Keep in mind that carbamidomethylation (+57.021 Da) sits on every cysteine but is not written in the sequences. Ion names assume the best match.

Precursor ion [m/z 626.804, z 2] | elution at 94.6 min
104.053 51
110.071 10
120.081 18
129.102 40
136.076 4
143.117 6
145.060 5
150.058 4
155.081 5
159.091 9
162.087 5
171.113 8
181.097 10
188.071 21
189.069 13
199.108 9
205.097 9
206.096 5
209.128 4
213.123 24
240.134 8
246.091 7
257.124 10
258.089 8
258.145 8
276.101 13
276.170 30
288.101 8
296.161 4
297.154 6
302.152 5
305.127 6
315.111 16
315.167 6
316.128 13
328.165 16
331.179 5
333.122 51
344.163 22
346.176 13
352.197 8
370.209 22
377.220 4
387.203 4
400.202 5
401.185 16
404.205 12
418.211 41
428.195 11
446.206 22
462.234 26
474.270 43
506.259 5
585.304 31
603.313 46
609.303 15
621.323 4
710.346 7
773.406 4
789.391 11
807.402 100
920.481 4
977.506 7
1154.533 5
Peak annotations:
y1+: 205.10
y3+: 462.23
y4+: 609.30
y5+: 710.35
y6+: 807.40
y6++: 404.21
y7+: 920.48
y8+: 977.51
b2+: 145.06
b3+: 276.10
b4+: 333.12
b5+: 446.21
y2-H2O+: 316.13
y6-H2O+: 789.39
b3-H2O+: 258.09
b4-H2O+: 315.11
b5-H2O+: 428.20
a4+: 305.13
a5+: 418.21
int GL-CO: 143.12
int GL: 171.11
int PT-H2O: 181.10
int GM: 189.07
int PT: 199.11
int KE-H2O: 240.13
int GMG: 246.09
int KE: 258.15
int FK: 276.17
int MGL: 302.15
int PTF-H2O: 328.17
int PTF: 346.18
int TFK: 377.22
int PTFK: 474.27
int TFKE: 506.26
int PTFKE: 603.31
imm. M: 104.05
imm. F: 120.08
imm. W: 159.09
Peptide call: SGMGLPTFKEW
Match confidence: near certain, 99%
Not ruled out: n/a
Modified residues: none
Backbone bonds with an ion: 8 of 10
Precursor neutral mass: 1251.593 Da
Residues the ladder does not order: S1-G2, K9-E10

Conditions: Species of origin: Homo sapiens. Sample details: material: prefrontal cortex, sarkosyl-insoluble filament extract; clinical group: FTLD-TDP type C; extract: sarkosyl-insoluble, chymotrypsin digest; fraction: 1. Enzyme: chymotrypsin. Instrument: Q Exactive Plus; fragmentation: HCD.